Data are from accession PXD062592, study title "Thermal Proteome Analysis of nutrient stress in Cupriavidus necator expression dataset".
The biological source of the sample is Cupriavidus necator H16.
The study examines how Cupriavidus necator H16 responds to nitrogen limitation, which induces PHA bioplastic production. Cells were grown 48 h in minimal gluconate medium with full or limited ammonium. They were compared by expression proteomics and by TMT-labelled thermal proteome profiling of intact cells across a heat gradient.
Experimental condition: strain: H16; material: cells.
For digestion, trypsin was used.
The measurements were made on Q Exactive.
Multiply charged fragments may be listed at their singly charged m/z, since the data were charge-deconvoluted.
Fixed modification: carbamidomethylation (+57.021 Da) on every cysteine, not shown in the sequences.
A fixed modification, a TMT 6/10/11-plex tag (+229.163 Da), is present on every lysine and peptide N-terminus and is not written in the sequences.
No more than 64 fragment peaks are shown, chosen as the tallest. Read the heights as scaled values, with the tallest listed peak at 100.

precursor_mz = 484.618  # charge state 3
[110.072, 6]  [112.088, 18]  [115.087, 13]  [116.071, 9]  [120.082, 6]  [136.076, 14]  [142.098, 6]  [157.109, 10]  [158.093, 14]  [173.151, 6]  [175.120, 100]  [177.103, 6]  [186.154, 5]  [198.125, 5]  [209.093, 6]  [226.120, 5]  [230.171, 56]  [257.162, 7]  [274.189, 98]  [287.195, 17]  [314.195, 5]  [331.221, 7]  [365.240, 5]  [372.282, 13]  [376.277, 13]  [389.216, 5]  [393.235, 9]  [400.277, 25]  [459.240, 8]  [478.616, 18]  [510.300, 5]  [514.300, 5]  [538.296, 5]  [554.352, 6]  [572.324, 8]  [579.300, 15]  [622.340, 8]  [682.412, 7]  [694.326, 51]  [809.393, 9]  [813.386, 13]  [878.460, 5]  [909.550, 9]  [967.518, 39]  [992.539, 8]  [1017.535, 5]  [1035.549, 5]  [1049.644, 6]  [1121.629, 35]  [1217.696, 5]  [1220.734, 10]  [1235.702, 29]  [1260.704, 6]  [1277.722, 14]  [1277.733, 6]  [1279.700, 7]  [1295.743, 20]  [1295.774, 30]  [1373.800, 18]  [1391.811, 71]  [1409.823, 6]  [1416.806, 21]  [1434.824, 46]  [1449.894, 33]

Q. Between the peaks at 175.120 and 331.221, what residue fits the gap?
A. The observed gap, 156.101, agrees with the residue mass of arginine (R), 156.101.

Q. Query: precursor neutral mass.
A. 1450.832 Da, where the mass equals 3 times (m/z − 1.00728).

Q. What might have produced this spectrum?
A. GIPGGAARPDRR (prob. 99%)

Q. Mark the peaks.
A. imm R-NH3 at 112.09, y1-H2O at 157.11, y1-NH3 at 158.09, y1 at 175.12, intact tag at 230.17, b1 at 287.20, y2-NH3 at 314.20, y2 at 331.22, a2 at 372.28, b2 at 400.28, precursor-H2O+++ at 478.62, b4 at 554.35, b6 at 682.41, b8 at 909.55, y10-NH3 at 1035.55, b10 at 1121.63, b11-NH3 at 1260.70, b11 at 1277.73

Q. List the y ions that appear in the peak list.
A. y1 and y2.

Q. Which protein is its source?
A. Uncharacterized protein (H16_A2511, Q0K8S2), residues 47 to 58; number of other genes with the same peptide: 1.